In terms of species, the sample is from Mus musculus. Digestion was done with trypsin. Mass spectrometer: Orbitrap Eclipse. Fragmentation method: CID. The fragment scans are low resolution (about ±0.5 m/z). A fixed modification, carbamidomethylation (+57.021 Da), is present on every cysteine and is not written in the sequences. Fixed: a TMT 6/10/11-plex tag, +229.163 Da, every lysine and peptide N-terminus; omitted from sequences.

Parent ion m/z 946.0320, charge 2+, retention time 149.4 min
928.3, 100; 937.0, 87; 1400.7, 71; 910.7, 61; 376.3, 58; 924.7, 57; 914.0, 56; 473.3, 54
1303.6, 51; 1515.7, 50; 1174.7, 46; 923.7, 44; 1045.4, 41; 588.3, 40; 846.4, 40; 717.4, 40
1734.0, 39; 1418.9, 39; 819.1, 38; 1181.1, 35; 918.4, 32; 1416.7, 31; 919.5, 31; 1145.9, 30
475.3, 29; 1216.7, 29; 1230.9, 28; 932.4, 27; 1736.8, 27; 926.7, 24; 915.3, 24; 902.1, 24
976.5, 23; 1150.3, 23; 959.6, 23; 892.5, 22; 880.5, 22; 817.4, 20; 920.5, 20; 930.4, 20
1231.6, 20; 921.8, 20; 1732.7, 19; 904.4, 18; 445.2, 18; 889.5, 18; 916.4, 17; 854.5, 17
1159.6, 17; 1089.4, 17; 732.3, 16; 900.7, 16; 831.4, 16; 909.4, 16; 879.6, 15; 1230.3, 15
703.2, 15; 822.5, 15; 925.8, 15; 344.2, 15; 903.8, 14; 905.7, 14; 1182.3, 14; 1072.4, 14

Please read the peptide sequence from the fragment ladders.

The neutral mass of the precursor (m/z 946.0320, 2+) is 1890.049 Da.

y series, C-terminal residue first, counted from water plus a proton (19.018):
y1 376.3: +357.3 = K(+229.16)
y2 475.3: +99.0 = V
y3 588.3: +113.0 = L/I
y4 717.4: +129.1 = E
y5 846.4: +129.0 = E
y6 959.6: +113.2 = L/I
y8 1159.6: +200.0 = a gap that fits A + E, or L/I + S, or T + V (order open)
y9 1216.7: +57.1 = G
y 1418.9: +202.2 = a gap that fits A + M, or D + S, or T + T (order open)
Difference between MH+ and the last y ion: 472.2 = a gap that fits D + Q, or E + N, or G + W, or R + S, after taking off the terminal +229.16 (order open)

b ladder as read from the N-terminus, with a proton (1.007) as the base:
b1 344.2: +343.2 = N with the terminal +229.16
b2 473.3: +129.1 = E
b4 732.3: +259.0 = a gap that fits C(+57.02) + V, or M + Q (order open)
b6 932.4: +200.1 = a gap that fits A + E, or L/I + S, or T + V (order open)
b7 1045.4: +113.0 = L/I
b9 1303.6: +258.2 = tentatively E + E
b10 1416.7: +113.1 = L/I
b11 1515.7: +99.0 = V
Taking water and the last b ion from MH+ leaves 357.3 = K(+229.16)

Reading, N- to C-terminus: NE(202.2 Da)G(200.1 Da)LEELVK (unresolved stretches are given as masses). L stands for leucine or isoleucine, which have the same mass.

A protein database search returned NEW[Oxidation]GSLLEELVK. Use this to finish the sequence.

202.2 Da is W[Oxidation], whose residues add up to 202.074.
200.1 Da is SL, whose residues add up to 200.116.
Peptide mass: 1890.050 Da (calculated).

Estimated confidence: 90%
Explained peaks: 937.0 is precursor-H2O^2+, 376.3 is y1, 473.3 is b2, 1303.6 is b9, 1515.7 is b11, 1045.4 is b7, 588.3 is y3, 846.4 is y5, 717.4 is y4, 1418.9 is y10, 1416.7 is b10, 475.3 is y2, 1216.7 is y9, 932.4 is b6, 959.6 is y6, 904.4 is a6, 445.2 is a2, 1159.6 is y8, 732.3 is b4, 344.2 is b1